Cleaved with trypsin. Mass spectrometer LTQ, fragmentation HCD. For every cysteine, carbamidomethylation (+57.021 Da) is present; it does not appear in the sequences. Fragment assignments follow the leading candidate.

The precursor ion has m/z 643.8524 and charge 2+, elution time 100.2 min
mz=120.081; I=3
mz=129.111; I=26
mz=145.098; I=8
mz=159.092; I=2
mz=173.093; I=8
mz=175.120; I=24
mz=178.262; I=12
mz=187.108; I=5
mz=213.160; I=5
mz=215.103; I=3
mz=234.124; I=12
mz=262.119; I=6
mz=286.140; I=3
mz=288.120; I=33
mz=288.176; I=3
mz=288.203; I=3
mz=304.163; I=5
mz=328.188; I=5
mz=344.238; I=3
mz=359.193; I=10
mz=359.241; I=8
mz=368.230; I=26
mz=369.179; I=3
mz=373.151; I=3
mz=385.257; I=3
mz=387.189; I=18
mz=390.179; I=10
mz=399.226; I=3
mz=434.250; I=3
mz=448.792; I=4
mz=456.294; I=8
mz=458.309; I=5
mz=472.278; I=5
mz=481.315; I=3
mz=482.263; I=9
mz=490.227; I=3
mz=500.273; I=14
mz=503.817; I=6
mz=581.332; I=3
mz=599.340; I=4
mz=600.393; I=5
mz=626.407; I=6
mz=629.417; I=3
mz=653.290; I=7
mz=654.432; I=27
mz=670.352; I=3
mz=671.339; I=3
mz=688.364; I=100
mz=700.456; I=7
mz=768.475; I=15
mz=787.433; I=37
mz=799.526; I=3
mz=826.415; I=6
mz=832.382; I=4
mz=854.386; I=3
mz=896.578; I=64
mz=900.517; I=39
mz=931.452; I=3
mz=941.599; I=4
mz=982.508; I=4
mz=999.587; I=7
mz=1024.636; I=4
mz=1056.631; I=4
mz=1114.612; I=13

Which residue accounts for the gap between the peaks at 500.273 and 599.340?
The observed gap, 99.067, agrees with the residue mass of valine (V), 99.068.

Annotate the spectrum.
175.12 = y1+ +R; 688.36 = y6+; 787.43 = y7+ +V; 900.52 = y8+ +L; 999.59 = y9+ +V; 1114.61 = y10+ +D; 173.09 = b2+ +TA; 288.12 = b3+ +D; 387.19 = b4+ +V; 500.27 = b5+ +L; 599.34 = b6+ +V; 670.35 = y6-H2O+; 671.34 = y6-NH3+; 369.18 = b4-H2O+; 482.26 = b5-H2O+; 581.33 = b6-H2O+; 145.10 = a2+; 359.19 = a4+; 472.28 = a5+; 187.11 = int. DV-CO; 213.16 = int. VL; 215.10 = int. DV; 286.14 = int. ADV; 328.19 = int. DVL; 399.23 = int. ADVL

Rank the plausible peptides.
TADVLVPTVTDR
How sure: high, 99%

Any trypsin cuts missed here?
There are none.